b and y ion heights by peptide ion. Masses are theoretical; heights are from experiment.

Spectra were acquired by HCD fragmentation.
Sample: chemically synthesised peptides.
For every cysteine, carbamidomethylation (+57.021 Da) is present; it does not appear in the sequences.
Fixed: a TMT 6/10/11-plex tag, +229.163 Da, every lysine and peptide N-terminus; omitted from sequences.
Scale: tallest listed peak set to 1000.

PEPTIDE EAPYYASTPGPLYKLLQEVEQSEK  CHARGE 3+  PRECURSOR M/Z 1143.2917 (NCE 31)
359.213		441 <b1+>
376.276		333 <y1+>
430.250		1000 <b2+>
505.318		97 <y2+>
527.303		65 <b3+>
592.350		194 <y3+>
690.366		204 <b4+>
720.409		215 <y4+>
849.452		258 <y5+>
853.429		247 <b5+>
895.027		75 <y11++>
924.466		258 <b6+>
948.520		226 <y6+>
976.559		86 <y12++>
999.043		280 <b14++>
1011.498		172 <b7+>
1055.585		290 <b15++>
1077.562		215 <y7+>
1081.627		108 <y14++>
1110.138		43 <y15++>
1112.127		376 <b16++>
1158.664		882 <y16++>
1176.156		140 <b17++>
1205.621		269 <y8+>
1209.188		151 <y17++>
1240.677		183 <b18++>
1252.704		269 <y18++>
1266.620		65 <b10+>
1288.223		247 <y19++>
1290.212		129 <b19++>
1318.705		204 <y9+>
1354.733		118 <b20++>
1369.755		108 <y20++>
1418.762		43 <b21++>
1431.789		118 <y10+>
1451.286		21 <y21++>
1499.812		344 <y22++>
1526.800		54 <b23++>
1535.331		75 <y23++>

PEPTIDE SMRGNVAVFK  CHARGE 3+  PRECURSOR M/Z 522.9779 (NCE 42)
302.676		90 <b3++>
317.202		90 <b1+>
376.276		780 <y1+>
388.208		170 <b5++>
437.742		180 <b6++>
448.243		100 <b2+>
473.261		370 <b7++>
522.795		240 <b8++>
523.344		1000 <y2+>
596.329		80 <b9++>
622.413		280 <y3+>
693.450		250 <y4+>
775.408		70 <b5+>
874.477		80 <b6+>
945.514		150 <b7+>
1044.582		50 <b8+>

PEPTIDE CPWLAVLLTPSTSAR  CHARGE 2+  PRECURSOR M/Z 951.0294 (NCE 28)
175.119		70 <y1+>
333.188		20 <y3+>
390.201		1000 <b1+>
487.254		30 <b2+>
618.321		150 <y6+>
673.333		90 <b3+>
719.368		130 <y7+>
756.433		50 <y14++>
786.417		160 <b4+>
832.452		100 <y8+>
857.454		130 <b5+>
945.536		150 <y9+>
956.523		130 <b6+>
1044.605		80 <y10+>
1069.607		70 <b7+>
1115.642		120 <y11+>
1182.691		50 <b8+>
1228.726		40 <y12+>
1511.858		180 <y14+>

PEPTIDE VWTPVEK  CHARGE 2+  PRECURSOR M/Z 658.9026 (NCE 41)
329.239		1000 <b1+>
351.223		20 <y4++>
376.276		490 <y1+>
505.318		370 <y2+>
515.318		440 <b2+>
604.387		100 <y3+>
616.366		320 <b3+>
701.440		890 <y4+>
802.487		200 <y5+>
812.487		40 <b5+>
941.529		30 <b6+>
988.567		170 <y6+>

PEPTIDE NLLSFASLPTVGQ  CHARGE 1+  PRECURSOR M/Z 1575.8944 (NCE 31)
344.213		80 <b1+>
457.297		220 <b2+>
501.267		150 <y5+>
570.381		370 <b3+>
657.413		330 <b4+>
804.482		260 <b5+>
875.519		540 <b6+>
962.551		1000 <b7+>
1075.635		430 <b8+>
1273.735		50 <b10+>